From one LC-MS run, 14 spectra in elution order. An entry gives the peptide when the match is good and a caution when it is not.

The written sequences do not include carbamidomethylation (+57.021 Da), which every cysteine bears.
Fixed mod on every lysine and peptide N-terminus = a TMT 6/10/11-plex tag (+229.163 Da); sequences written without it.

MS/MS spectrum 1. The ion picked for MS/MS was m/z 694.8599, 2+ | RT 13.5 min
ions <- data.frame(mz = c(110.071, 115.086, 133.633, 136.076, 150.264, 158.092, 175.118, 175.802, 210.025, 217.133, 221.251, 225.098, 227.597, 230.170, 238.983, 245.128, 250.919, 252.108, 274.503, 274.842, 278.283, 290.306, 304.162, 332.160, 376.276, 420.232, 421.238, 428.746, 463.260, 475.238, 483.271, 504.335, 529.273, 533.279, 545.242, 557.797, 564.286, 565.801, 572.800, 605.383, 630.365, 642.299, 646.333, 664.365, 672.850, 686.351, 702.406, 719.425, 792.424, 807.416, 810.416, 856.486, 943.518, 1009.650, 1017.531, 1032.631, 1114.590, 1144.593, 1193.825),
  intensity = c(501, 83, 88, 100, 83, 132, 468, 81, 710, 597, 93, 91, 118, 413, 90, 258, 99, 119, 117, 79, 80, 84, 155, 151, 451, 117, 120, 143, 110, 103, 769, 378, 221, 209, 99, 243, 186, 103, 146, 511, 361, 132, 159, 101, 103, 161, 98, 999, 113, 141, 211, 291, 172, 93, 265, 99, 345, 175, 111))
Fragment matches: nothing assigned
Hits: none found

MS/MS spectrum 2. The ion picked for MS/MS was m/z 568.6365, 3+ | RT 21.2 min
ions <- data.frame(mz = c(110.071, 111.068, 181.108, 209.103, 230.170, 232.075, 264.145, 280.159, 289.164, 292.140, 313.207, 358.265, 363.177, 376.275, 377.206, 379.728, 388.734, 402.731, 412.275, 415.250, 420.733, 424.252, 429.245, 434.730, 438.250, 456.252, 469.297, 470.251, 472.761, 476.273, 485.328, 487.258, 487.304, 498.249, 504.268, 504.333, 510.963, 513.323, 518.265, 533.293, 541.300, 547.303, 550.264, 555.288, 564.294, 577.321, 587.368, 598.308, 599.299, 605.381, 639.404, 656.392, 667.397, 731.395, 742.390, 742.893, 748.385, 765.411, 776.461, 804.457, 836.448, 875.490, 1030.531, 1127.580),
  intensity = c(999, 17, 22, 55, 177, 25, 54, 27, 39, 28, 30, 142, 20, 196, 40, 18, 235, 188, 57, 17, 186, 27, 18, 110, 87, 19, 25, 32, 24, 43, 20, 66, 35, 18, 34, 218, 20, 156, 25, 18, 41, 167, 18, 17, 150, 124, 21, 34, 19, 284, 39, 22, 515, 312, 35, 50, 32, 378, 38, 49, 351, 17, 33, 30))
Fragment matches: nothing assigned
Hits: no peptide assigned

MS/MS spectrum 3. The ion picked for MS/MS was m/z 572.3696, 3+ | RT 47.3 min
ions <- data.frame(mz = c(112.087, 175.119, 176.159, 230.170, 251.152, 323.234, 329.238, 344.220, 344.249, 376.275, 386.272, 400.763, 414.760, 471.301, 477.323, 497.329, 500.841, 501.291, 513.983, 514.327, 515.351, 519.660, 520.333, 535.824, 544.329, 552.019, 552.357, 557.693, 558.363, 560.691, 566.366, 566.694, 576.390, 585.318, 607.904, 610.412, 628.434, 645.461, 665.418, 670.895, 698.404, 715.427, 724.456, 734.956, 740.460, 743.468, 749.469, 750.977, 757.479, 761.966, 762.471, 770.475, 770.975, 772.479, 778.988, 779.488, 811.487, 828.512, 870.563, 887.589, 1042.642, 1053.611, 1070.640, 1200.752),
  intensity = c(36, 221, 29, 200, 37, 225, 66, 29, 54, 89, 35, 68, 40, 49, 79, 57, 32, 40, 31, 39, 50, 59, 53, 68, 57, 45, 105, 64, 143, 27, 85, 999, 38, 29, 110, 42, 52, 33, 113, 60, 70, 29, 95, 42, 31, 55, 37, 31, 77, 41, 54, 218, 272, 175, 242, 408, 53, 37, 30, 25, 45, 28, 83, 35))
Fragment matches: nothing assigned
Hits: no reliable match

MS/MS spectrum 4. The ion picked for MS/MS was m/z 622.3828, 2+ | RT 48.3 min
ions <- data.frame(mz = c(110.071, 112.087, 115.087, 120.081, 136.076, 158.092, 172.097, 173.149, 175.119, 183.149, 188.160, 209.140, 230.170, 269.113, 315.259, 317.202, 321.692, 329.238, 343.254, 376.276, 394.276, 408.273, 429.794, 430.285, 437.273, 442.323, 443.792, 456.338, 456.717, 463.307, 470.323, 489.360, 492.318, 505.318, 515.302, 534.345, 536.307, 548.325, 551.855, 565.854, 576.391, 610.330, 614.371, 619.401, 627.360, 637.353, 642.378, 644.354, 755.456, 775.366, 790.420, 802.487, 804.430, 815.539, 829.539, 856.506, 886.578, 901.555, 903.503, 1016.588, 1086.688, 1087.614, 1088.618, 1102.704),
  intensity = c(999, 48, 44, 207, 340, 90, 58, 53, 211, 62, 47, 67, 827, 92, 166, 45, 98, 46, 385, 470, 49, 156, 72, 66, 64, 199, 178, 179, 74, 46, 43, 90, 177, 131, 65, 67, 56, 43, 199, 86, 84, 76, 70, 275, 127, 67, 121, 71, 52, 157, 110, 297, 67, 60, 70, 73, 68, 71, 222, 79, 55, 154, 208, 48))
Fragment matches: nothing assigned
Hits: unknown

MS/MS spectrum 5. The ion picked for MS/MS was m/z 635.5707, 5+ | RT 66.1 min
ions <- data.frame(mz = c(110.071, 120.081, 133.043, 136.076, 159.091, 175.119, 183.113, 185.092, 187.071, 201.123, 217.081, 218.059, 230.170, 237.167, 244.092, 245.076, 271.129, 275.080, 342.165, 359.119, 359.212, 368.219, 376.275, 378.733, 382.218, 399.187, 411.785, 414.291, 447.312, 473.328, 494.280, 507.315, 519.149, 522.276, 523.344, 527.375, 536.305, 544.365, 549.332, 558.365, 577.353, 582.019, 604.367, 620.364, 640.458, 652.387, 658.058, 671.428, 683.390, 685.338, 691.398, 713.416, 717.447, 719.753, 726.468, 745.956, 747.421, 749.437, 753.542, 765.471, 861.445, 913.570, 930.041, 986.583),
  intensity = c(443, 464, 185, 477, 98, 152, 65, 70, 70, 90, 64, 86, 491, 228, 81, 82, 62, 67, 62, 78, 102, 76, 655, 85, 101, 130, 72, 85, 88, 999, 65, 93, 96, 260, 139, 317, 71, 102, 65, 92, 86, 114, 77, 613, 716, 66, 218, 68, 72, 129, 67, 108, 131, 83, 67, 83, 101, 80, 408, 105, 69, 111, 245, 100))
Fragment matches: 376.28 = y1 | 473.33 = y2 | 237.17 = y2(2+) | 604.37 = y3 | 691.40 = y4 | 382.22 = b5(2+) | 717.45 = b9(2+) | 745.96 = b10(2+) | 582.02 = b13(3+) | 930.04 = b14(2+) | 620.36 = b14(3+) | 986.58 = b15(2+) | 658.06 = b15(3+) | 399.19 = int. PSVD | 110.07 = immonium H | 230.17 = cleaved tag
Hits:
1. LEGPHLSLKGPGVDLPSVDLSMPK - 0.90
Bonds covered: 10 of 23
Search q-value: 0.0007

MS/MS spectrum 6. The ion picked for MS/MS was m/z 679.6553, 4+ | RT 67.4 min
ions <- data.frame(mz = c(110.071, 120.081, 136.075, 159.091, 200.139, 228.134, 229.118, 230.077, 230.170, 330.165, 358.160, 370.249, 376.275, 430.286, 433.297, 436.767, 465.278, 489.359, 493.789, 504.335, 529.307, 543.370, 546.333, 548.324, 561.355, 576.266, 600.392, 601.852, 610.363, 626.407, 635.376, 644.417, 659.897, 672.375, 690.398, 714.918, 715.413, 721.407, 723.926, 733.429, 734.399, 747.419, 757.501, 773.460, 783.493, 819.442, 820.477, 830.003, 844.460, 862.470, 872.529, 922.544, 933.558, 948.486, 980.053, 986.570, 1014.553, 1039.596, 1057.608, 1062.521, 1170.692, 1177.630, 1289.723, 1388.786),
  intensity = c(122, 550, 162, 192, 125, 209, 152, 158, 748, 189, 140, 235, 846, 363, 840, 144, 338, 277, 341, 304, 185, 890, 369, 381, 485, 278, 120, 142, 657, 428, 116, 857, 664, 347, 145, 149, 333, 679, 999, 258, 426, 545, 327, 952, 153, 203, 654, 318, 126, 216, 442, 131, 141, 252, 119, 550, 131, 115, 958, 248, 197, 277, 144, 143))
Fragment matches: 376.28 = y1 | 433.30 = y2 | 548.32 = y3 | 734.40 = y4 | 546.33 = y5(2+) | 610.36 = y6(2+) | 659.90 = y7(2+) | 723.93 = y8(2+) | 773.46 = y9(2+) | 830.00 = y10(2+) | 922.54 = y13(2+) | 980.05 = y14(2+) | 430.29 = b2 | 543.37 = b3 | 644.42 = b4 | 757.50 = b5 | 872.53 = b6 | 986.57 = b8 | 1057.61 = b9 | 1170.69 = b10 | 601.85 = y6-17(2+) | 714.92 = y8-18(2+) | 715.41 = y8-17(2+) | 626.41 = b4-18 | 1039.60 = b9-18 | 200.14 = int. VQ-28 | 228.13 = int. VQ | 229.12 = int. LD | 230.08 = int. DGG | 330.17 = int. TLD | 159.09 = immonium W | 230.17 = cleaved tag
Hits:
1. SIITLDGGALVQVQKWDGK - 0.99
Bonds covered: 16 of 18
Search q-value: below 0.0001
Another precursor seems to contribute: YTLNVLEDLGEGQK, charge 3, m/z 679.71; its peaks: 504.34 = y2 | 561.36 = y3 | 690.40 = y4 | 721.41 = b4 | 747.42 = y5 | 820.48 = b5 | 933.56 = b6 | 1177.63 = b8

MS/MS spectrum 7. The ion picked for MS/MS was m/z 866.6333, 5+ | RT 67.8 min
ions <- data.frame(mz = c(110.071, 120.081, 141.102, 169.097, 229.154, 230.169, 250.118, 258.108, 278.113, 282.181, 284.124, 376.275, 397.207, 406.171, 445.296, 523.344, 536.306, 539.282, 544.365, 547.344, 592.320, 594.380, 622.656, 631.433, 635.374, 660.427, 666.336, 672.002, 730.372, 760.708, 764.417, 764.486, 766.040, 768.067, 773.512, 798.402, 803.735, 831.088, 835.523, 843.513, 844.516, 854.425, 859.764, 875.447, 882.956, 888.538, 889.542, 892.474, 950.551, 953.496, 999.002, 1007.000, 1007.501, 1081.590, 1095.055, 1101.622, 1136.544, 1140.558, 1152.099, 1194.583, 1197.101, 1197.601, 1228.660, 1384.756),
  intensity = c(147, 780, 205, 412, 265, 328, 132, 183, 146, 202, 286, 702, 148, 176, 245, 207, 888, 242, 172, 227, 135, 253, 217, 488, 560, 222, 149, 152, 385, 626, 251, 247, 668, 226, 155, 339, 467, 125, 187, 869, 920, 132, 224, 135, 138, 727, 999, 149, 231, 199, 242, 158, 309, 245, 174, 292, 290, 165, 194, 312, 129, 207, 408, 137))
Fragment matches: 376.28 = y1 | 536.31 = y2 | 635.37 = y3 | 764.42 = y4 | 892.47 = y5 | 1007.50 = y6 | 1136.54 = y7 | 882.96 = b11(2+) | 622.66 = b12(3+) | 1007.00 = b13(2+) | 766.04 = b16(3+) | 803.74 = b17(3+) | 859.76 = b19(3+) | 875.45 = y5-17 | 258.11 = int. AAD | 282.18 = int. LPA | 284.12 = int. PAD | 397.21 = int. PADL | 539.28 = int. PAIAAD | 110.07 = immonium H | 120.08 = immonium F | 230.17 = cleaved tag
Hits:
1. KAHCLSEVEHDTM[+15.9949]PADLPAIAADFVEDQEVCK - 0.85
2. KAHCLSEVEHDTMPADLP[+15.9949]AIAADFVEDQEVCK - 0.05
Positional isomers that this scan does not fully resolve.
Bonds covered: 13 of 31
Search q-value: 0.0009

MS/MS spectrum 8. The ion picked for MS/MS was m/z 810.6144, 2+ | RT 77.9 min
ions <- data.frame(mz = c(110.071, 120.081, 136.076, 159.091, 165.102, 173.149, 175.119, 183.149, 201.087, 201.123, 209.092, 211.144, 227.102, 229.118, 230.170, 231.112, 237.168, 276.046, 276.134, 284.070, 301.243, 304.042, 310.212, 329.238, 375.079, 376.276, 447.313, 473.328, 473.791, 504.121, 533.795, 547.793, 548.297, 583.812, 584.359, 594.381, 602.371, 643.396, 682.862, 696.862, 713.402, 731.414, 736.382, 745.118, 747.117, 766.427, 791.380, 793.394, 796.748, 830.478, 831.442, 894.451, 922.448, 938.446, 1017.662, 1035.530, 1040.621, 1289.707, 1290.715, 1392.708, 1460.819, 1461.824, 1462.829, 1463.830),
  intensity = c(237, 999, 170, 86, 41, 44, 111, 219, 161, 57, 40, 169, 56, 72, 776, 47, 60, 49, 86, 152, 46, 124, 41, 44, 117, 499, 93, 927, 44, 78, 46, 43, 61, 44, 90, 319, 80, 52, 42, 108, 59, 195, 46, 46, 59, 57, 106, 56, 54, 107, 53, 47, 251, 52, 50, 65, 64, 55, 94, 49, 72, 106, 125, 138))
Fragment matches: nothing assigned
Hits: no reliable match

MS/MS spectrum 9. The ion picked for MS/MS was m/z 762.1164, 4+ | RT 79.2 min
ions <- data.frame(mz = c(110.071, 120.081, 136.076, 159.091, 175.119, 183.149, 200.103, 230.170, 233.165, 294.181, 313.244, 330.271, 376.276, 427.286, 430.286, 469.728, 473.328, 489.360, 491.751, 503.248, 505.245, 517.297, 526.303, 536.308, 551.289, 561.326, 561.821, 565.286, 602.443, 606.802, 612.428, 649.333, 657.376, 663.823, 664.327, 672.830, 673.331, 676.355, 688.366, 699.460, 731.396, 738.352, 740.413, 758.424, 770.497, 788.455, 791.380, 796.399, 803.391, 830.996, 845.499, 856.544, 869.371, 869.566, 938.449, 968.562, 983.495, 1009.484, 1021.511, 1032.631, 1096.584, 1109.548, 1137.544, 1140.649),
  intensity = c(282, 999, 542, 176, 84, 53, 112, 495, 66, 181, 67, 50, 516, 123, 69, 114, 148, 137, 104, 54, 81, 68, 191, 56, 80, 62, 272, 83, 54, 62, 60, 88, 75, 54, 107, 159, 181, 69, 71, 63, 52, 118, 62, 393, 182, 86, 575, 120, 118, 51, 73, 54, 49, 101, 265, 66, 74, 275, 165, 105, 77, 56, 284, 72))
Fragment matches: 175.12 = y1 | 649.33 = y5 | 796.40 = y6 | 1021.51 = y8 | 731.40 = b4 | 491.75 = b6(2+) | 565.29 = b7(2+) | 672.83 = b9(2+) | 738.35 = b10(2+) | 606.80 = b8-18(2+) | 663.82 = b9-18(2+) | 430.29 = a2 | 110.07 = immonium H | 120.08 = immonium F | 136.08 = immonium Y | 159.09 = immonium W | 230.17 = cleaved tag | 673.33 = b9(2+)+i
Hits:
1. LDWSHNFTNMLGYTDPQFTELMR - 0.90
Bonds covered: 9 of 22
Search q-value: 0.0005

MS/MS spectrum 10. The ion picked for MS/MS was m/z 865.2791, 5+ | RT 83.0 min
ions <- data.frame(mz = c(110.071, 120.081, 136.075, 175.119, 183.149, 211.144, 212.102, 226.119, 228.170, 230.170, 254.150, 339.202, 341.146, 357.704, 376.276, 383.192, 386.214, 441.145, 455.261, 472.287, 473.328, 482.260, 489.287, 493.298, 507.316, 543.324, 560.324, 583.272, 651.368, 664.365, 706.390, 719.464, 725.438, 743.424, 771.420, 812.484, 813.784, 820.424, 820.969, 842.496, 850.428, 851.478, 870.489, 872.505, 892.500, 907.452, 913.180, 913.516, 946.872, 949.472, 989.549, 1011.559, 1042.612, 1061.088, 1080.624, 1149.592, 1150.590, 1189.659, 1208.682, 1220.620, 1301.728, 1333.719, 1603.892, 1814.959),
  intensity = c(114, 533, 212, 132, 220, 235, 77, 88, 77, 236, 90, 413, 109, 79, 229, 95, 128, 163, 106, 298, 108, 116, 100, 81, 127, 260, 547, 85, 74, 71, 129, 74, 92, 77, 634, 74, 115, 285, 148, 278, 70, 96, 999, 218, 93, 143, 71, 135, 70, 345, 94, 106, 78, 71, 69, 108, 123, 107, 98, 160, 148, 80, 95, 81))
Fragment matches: 175.12 = y1 | 472.29 = y4 | 543.32 = y5 | 706.39 = y6 | 820.42 = y7 | 949.47 = y8 | 1149.59 = y10 | 1220.62 = y11 | 1333.72 = y12 | 489.29 = b3 | 560.32 = b4 | 771.42 = b7 | 870.49 = b8 | 1080.62 = b10 | 1208.68 = b11 | 455.26 = y4-17 | 1189.66 = b19-18(2+) | 743.42 = a7 | 842.50 = a8 | 183.15 = int. PL-28 | 211.14 = int. PL | 212.10 = int. PN | 226.12 = int. QP | 254.15 = int. GVP | 339.20 = int. PLQ | 341.15 = int. PQD | 583.27 = int. PQDLE | 719.46 = int. FTKL | 120.08 = immonium F | 136.08 = immonium Y | 230.17 = cleaved tag | 1150.59 = y10+i
Hits:
1. TSAAPGGVPLQPQDLEFTKLPNGLVIASLENYAPLSR - 0.90
Bonds covered: 15 of 36
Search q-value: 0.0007
Another precursor seems to contribute: LADPVFIGFCVLQGADCGAK, charge 3, m/z 866.13; its peaks: 376.28 = y1 | 664.37 = y4 | 725.44 = b5 | 850.43 = y6 | 872.51 = b6 | 907.45 = y7 | 1042.61 = b8

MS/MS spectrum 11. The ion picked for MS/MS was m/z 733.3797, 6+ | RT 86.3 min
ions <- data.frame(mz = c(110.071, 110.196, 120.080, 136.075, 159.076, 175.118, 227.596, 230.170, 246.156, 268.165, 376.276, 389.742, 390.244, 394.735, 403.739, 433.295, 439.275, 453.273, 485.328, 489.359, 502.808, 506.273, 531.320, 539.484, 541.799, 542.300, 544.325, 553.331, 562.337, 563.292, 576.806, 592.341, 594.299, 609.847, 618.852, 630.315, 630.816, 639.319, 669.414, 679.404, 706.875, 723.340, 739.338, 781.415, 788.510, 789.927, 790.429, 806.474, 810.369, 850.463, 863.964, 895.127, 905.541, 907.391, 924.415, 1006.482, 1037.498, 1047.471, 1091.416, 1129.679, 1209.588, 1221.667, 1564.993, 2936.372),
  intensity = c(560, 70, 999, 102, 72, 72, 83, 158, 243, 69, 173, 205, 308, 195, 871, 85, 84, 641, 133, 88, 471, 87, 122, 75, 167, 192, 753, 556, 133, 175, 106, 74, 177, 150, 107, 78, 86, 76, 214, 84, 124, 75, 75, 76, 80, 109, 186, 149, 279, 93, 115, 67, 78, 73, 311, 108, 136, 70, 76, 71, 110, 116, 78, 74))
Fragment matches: 175.12 = y1 | 246.16 = y2 | 594.30 = y5 | 723.34 = y6 | 810.37 = y7 | 924.42 = y8 | 1037.50 = y9 | 1209.59 = y11 | 485.33 = b3 | 669.41 = b5 | 806.47 = b6 | 403.74 = b6(2+) | 905.54 = b7 | 453.27 = b7(2+) | 502.81 = b8(2+) | 553.33 = b9(2+) | 618.85 = b10(2+) | 789.93 = b13(2+) | 907.39 = y8-17 | 394.74 = b6-18(2+) | 544.33 = b9-18(2+) | 609.85 = b10-18(2+) | 781.42 = b13-17(2+) | 159.08 = int. SA | 563.29 = int. PTNLH | 110.07 = immonium H | 120.08 = immonium F | 230.17 = cleaved tag | 790.43 = b13(2+)+i
Hits:
1. AALPSHVVTMLDNFPTNLHPMSQLSAAITALNSESNFAR - 0.90
Bonds covered: 16 of 38
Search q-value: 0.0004

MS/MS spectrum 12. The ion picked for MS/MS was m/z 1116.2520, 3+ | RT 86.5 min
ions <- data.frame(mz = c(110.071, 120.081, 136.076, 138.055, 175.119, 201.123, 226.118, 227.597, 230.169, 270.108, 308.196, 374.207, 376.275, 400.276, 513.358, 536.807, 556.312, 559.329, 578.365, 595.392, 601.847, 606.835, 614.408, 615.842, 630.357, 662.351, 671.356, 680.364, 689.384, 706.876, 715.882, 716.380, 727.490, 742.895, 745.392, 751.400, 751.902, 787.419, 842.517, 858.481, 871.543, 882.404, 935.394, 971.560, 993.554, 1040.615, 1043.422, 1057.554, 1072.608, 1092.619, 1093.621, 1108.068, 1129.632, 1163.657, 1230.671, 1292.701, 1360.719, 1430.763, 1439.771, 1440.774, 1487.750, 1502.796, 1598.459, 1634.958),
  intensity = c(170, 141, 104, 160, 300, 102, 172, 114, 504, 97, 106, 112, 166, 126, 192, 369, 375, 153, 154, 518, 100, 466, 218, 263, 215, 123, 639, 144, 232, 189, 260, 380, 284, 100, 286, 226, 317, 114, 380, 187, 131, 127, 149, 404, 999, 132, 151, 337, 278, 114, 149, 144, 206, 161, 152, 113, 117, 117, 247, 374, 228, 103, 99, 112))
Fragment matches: 175.12 = y1 | 595.39 = y5 | 1057.55 = y9 | 400.28 = b2 | 513.36 = b3 | 614.41 = b4 | 727.49 = b5 | 842.52 = b6 | 971.56 = b7 | 1072.61 = b8 | 1129.63 = b9 | 1230.67 = b10 | 1430.76 = b12 | 578.37 = y5-17 | 993.55 = y9-64 | 1092.62 = y10-64 | 1163.66 = y11-64 | 1292.70 = y12-64 | 1439.77 = y13-64 | 308.20 = int. PPI | 120.08 = immonium F | 230.17 = cleaved tag | 1093.62 = y10-64+i | 1440.77 = y13-64+i
Hits:
1. AVLTIDETGTEAAAATVFEAVPM[+15.9949]SMPPILR - 0.45
2. AVLTIDETGTEAAAATVFEAVPMSM[+15.9949]PPILR - 0.45
Positional isomers that this scan does not fully resolve.

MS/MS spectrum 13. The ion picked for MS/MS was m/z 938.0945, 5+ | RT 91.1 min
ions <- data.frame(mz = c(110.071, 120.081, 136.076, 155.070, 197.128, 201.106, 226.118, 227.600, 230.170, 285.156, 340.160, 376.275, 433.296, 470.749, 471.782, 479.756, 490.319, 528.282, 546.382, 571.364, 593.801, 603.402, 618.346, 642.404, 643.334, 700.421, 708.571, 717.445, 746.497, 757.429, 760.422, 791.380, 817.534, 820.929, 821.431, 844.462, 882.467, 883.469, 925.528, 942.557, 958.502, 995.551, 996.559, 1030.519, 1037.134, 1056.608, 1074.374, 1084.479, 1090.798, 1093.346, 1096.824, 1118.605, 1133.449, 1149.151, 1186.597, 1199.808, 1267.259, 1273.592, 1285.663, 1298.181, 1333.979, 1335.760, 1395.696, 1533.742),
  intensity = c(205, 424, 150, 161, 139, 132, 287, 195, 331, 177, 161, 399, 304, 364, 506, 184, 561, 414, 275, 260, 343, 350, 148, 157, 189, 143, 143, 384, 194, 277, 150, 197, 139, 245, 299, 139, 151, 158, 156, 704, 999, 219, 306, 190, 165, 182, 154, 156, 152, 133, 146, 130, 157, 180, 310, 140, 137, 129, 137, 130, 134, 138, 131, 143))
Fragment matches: 376.28 = y1 | 490.32 = y2 | 603.40 = y3 | 717.45 = y4 | 942.56 = y6 | 471.78 = y6(2+) | 1056.61 = y7 | 571.36 = b3 | 642.40 = b4 | 757.43 = b5 | 844.46 = b6 | 958.50 = b7 | 1186.60 = b9 | 1285.66 = b10 | 700.42 = y4-17 | 925.53 = y6-17 | 285.16 = int. VAN | 340.16 = int. NPQ | 110.07 = immonium H | 230.17 = cleaved tag
Hits:
1. DLIADSNPMVVANAVAALSEISESHPNSNLLDLNPQNINK - 0.90
Bonds covered: 13 of 39
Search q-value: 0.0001
Another precursor seems to contribute: HLVMGDIPAAVNAFQEAASLLGK, charge 3, m/z 937.53; its peaks: 433.30 = y2 | 546.38 = y3 | 746.50 = y5 | 817.53 = y6 | 882.47 = b6 | 995.55 = b7

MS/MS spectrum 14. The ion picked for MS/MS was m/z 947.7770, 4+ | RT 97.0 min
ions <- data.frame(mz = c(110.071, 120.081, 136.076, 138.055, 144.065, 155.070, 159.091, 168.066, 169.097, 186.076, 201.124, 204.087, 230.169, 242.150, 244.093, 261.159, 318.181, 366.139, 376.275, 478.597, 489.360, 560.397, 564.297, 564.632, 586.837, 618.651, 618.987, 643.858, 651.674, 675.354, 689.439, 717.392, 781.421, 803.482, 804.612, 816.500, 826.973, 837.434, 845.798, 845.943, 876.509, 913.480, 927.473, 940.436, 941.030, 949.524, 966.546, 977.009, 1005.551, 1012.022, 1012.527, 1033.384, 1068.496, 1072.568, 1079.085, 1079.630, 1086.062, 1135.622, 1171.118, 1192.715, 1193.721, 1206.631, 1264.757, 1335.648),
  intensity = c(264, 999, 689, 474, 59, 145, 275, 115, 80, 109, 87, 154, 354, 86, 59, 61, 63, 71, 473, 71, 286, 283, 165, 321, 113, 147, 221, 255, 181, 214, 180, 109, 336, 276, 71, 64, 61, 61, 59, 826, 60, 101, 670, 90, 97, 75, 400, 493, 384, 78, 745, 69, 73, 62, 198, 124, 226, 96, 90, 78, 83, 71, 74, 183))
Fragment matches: 376.28 = y1 | 489.36 = y2 | 560.40 = y3 | 689.44 = y4 | 803.48 = y5 | 966.55 = y6 | 1079.63 = y7 | 1192.72 = y8 | 816.50 = b3 | 586.84 = b6(2+) | 643.86 = b7(2+) | 717.39 = b8(2+) | 781.42 = b9(2+) | 845.94 = b10(2+) | 927.47 = b11(2+) | 977.01 = b12(2+) | 1012.53 = b13(2+) | 1086.06 = b14(2+) | 1171.12 = b16(2+) | 1206.63 = b17(2+) | 949.52 = y6-17 | 837.43 = b10-17(2+) | 242.15 = int. LGA | 244.09 = int. DQ | 261.16 = int. FL | 318.18 = int. VAF | 120.08 = immonium F | 136.08 = immonium Y | 230.17 = cleaved tag | 1193.72 = y8+i
Hits:
1. NKDQEVNFQEYVAFLGALALIYNEALK - 0.99
Bonds covered: 20 of 26
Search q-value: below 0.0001

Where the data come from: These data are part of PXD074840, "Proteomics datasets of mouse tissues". Material from Mus musculus was analysed. Sample details: strain: C57BL/6N; sex: male and female mixed in TMT set. For digestion, trypsin was used. Spectra were acquired by HCD fragmentation; the instrument was Orbitrap Exploris 240.